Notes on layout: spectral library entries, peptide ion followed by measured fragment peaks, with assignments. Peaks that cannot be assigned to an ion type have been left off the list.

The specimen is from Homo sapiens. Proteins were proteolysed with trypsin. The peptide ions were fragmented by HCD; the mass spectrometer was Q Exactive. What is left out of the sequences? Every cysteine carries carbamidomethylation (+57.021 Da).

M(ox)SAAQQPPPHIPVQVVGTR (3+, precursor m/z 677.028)
(101.072,118) [immonium Q];
(110.072,142) [immonium H];
(143.082,38) [int. AA];
(171.078,80) [b2-CH4SO];
(175.119,135) [y1];
(195.114,36) [int. PP];
(200.104,37) [int. AQ];
(207.081,125) [a2];
(212.103,37) [int. SAA-H2O];
(226.119,39) [int. QP];
(230.114,35) [int. SAA];
(235.076,468) [b2];
(235.119,156) [int. PH];
(242.114,75) [b3-CH4SO];
(257.125,82) [int. QQ];
(306.113,283) [b3];
(333.186,36) [y3];
(377.149,103) [b4];
(428.256,80) [y8++];
(429.224,89) [int. PPPH];
(445.257,41) [int. PPHI];
(505.210,42) [b5];
(531.243,42) [b10++];
(542.309,163) [int. PPPHI];
(553.331,84) [y10++];
(601.852,123) [y11++];
(633.269,92) [b6];
(650.383,537) [y12++];
(698.909,971) [y13++];
(753.933,87) [y14-H2O++];
(754.426,186) [y14-NH3++];
(818.454,35) [y15-NH3++];
(818.953,43) [y15-NH3++ isotope];
(855.506,999) [y8];
(862.486,45) [y16++];
(862.987,87) [y16++ isotope];
(898.006,74) [y17++];
(968.583,123) [y9];
(1202.701,148) [y11];
(1299.738,106) [y12];
(1396.800,43) [y13]
Est. probability: 99%

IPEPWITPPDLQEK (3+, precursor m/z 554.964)
(101.072,93) [immonium Q];
(102.056,124) [immonium E];
(129.102,193) [y1-H2O];
(130.087,113) [y1-NH3];
(147.114,135) [y1];
(159.093,95) [immonium W];
(183.150,129) [a2];
(340.189,131) [b3];
(357.178,362) [int. DLQ];
(365.194,105) [y6++];
(397.225,158) [int. PWI];
(413.719,854) [y7++];
(454.231,130) [int. PDLQ];
(498.272,114) [int. PWIT];
(510.233,110) [int. PEPW];
(517.297,157) [y4];
(623.318,350) [b5];
(632.326,142) [y5];
(729.375,999) [y6];
(736.411,192) [b6];
(826.437,909) [y7]
Est. probability: 99%

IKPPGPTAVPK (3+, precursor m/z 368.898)
(129.103,999) [y1-H2O];
(130.086,78) [y1-NH3];
(147.113,208) [y1];
(226.156,178) [y2-H2O];
(244.166,687) [y2];
(252.134,182) [int. PPG];
(306.691,54) [y6++];
(374.721,31) [y8-H2O++];
(383.728,82) [y8++];
(414.272,63) [y4];
(423.247,80) [y9-H2O++];
(432.256,248) [y9++];
(487.298,69) [y10-H2O++];
(496.299,32) [y10++];
(515.320,85) [y5];
(521.273,29) [int. PPGPTA];
(523.289,115) [int. PGPTAV];
(748.434,104) [y8-H2O];
(766.446,145) [y8]
Est. probability: 99%

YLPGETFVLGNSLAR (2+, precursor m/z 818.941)
(102.056,69) [immonium E];
(120.082,247) [immonium F];
(127.087,55) [int. PG-CO];
(136.076,639) [immonium Y];
(155.081,329) [int. PG];
(175.119,187) [y1];
(249.160,524) [a2];
(277.157,159) [b2];
(284.125,683) [int. PGE];
(385.174,361) [int. PGET];
(532.242,196) [int. PGETF];
(617.337,933) [y6];
(671.858,162) [y13-H2O++];
(680.867,808) [y13++];
(713.391,45) [y7-NH3];
(730.422,999) [y7];
(829.492,782) [y8];
(976.564,537) [y9];
(1077.601,437) [y10];
(1206.638,75) [y11];
(1263.648,268) [y12];
(1360.722,655) [y13]
Est. probability: 99%

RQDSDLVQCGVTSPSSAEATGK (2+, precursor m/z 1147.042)
(129.103,206) [y1-H2O];
(147.114,73) [y1];
(204.136,281) [y2];
(285.170,80) [b2];
(305.184,549) [y3];
(376.220,584) [y4];
(400.195,465) [b3];
(505.263,226) [y5];
(543.243,77) [int. PSSAEA];
(576.307,88) [y6];
(602.253,846) [b5];
(629.808,60) [b11++];
(663.334,280) [y7];
(715.342,312) [b6];
(814.409,725) [b7];
(847.416,999) [y9];
(934.453,343) [y10];
(942.467,538) [b8];
(1035.499,433) [y11];
(1102.493,274) [b9];
(1138.035,465) [precursor-H2O++];
(1138.545,777) [precursor-NH3++];
(1191.592,247) [y13];
(1230.599,100) [a11];
(1258.593,520) [b11];
(1341.606,71) [b12-H2O];
(1351.603,199) [y14];
(1359.651,382) [b12];
(1428.651,201) [b13-H2O];
(1446.655,614) [b13];
(1479.655,104) [y15];
(1691.839,67) [y17]
Est. probability: 99%

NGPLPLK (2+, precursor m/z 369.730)
(127.087,40) [int. GP-CO];
(129.103,166) [y1-H2O];
(130.087,155) [y1-NH3];
(144.077,144) [a2];
(147.113,369) [y1];
(154.062,14) [b2-H2O];
(155.046,11) [b2-NH3];
(155.082,61) [int. GP];
(172.072,100) [b2];
(183.150,258) [int. PL-CO];
(211.145,213) [int. PL];
(242.188,23) [y2-H2O];
(251.115,14) [b3-H2O];
(252.098,148) [b3-NH3];
(260.197,119) [y2];
(268.165,25) [int. GPL];
(269.125,47) [b3];
(284.197,152) [y5++];
(308.199,24) [int. PLP];
(312.708,21) [y6++];
(324.231,11) [int. LPL];
(339.238,51) [y3-H2O];
(357.250,999) [y3];
(360.725,27) [precursor-H2O++];
(364.198,13) [b4-H2O];
(421.282,18) [int. PLPL];
(452.324,15) [y4-H2O];
(461.249,14) [b5-H2O];
(470.334,246) [y4];
(567.388,118) [y5];
(624.409,110) [y6]
Est. probability: 99%